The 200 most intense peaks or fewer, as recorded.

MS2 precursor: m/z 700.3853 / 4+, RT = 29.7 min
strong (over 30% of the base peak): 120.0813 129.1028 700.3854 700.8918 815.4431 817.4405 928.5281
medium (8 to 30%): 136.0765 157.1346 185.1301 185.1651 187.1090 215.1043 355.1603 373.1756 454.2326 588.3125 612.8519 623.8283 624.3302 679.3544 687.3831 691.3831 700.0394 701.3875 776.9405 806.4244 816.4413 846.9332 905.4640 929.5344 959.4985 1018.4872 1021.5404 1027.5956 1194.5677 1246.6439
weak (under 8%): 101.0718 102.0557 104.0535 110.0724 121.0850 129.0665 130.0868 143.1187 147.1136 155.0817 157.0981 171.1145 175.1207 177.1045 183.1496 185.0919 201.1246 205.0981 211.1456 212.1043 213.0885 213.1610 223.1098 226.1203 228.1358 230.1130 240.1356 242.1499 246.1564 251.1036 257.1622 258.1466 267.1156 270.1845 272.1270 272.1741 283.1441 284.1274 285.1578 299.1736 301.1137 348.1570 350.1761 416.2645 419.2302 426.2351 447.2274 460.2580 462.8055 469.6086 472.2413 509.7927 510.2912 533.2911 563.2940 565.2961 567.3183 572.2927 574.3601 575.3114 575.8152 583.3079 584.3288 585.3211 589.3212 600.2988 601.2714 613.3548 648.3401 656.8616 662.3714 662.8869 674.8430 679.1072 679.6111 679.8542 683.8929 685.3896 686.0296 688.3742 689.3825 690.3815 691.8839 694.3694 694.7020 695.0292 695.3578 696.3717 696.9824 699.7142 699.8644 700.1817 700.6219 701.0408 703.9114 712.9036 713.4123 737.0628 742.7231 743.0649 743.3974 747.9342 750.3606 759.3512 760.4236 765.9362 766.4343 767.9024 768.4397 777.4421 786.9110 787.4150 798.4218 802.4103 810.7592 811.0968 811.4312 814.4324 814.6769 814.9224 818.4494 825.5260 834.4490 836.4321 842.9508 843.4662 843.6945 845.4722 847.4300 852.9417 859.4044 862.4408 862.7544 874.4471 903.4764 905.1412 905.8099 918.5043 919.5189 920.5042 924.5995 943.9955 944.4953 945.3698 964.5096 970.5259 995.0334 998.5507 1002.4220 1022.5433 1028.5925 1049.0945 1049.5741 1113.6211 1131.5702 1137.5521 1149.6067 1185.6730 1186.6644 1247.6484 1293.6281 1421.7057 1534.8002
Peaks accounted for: 147.1136: y1+, 574.3601: y5+, 689.3825: y6+, 760.4236: y7+, 817.4405: y8+, 964.5096: y9+, 1021.5404: y10+, 1149.6067: y12+, 1246.6439: y13+, 623.8283: y13++, 129.1028: b2++, 825.5260: b7+, 924.5995: b8+, 462.8055: b8++, 612.8519: b11++, 712.9036: b13++, 776.9405: b14++, 130.0868: y1-NH3+, 743.3974: y7-NH3+, 1131.5702: y12-H2O+, 836.4321: y17-H2O++, 703.9114: b13-H2O++, 768.4397: b14-NH3++, 845.4722: b16-NH3++, 700.3854: precursor++++, 226.1203: PGA internal, 285.1578: VAN internal, 301.1137: AND internal, 426.2351: VTQP internal, 101.0718: Q immonium, 120.0813: F immonium, 121.0850: F immonium 13C, 613.3548: b11++ 13C, 624.3302: y13++ 13C, 690.3815: y6+ 13C, 777.4421: b14++ 13C, 818.4494: y8+ 13C, 1022.5433: y10+ 13C, 1247.6484: y13+ 13C
Likeliest peptide: KKNLDLLVANDVTQPGAGFGADTNIVK
Probability: 0.90
Mods: none | Chemical formula: C123H204N34O40 | Precursor mass error: +5.2 ppm | Order not fixed by the main ion series: N3-L7, A9-D11, V12-T13, G16-A17, T23-V26
Looks chimeric with: DVGTVIQVGDGIAR (2+, m/z 700.39): 175.1207: y1+, 215.1043: b2+, 246.1564: y2+, 272.1270: b3+, 373.1756: b4+, 416.2645: y4+, 472.2413: b5+, 588.3125: y6+, 687.3831: y7+, 815.4431: y8+, 928.5281: y9+, 1027.5956: y10+

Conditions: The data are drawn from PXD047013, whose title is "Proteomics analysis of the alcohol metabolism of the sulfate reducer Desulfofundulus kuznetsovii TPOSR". The sample was prepared from Desulfofundulus sp. TPOSR. Conditions of this sample: strain: TPOSR (DSM 110707); genome: GCF_011393055.1; material: cells; treatment: lactate (20 mM) as electron donor; time: mid-exponential phase. Protease for the digest: trypsin. Instrument = Orbitrap Exploris 480; fragmentation = HCD.